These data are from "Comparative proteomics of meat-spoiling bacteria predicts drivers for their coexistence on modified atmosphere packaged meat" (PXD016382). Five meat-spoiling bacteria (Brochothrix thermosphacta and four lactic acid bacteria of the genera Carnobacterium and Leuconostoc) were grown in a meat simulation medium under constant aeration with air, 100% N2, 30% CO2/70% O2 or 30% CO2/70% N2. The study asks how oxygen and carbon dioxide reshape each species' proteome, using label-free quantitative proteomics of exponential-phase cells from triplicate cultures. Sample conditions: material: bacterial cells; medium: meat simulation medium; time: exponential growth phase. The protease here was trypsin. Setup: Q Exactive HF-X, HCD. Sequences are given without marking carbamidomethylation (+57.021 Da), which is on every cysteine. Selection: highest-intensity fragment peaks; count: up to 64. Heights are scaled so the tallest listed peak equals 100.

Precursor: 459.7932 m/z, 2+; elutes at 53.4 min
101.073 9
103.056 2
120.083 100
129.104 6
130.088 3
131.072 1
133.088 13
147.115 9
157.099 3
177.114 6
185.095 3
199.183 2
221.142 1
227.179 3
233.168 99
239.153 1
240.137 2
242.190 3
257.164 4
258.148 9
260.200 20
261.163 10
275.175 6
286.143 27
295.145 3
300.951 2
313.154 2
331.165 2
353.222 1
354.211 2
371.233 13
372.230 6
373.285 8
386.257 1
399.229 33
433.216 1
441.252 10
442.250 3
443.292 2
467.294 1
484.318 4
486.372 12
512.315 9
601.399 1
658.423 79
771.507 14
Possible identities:
#1 FIGDIIIK | high
Chemical formula: C45H75N9O11
Mass error: +14.4 ppm
Intensity explained: 78%
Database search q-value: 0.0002
Protein match: Lipid II isoglutaminyl synthase (glutamine-hydrolyzing) subunit GatD (gatD, A0AAW9JP94)
Residues: 130-137
Protein's organism: Carnobacterium maltaromaticum
Precursor neutral mass: 917.572 Da
Stretches of unproven order: none
Assignments:
147.115: y1
260.200: y2
373.285: y3
486.372: y4
601.399: y5
658.423: y6
771.507: y7
386.257: y7^2
261.163: b2
433.216: b4
129.104: y1-H2O
130.088: y1-NH3
242.190: y2-H2O
233.168: a2
199.183: internal II-CO
227.179: internal II
286.143: internal IGD
399.229: internal IGDI
120.083: immonium F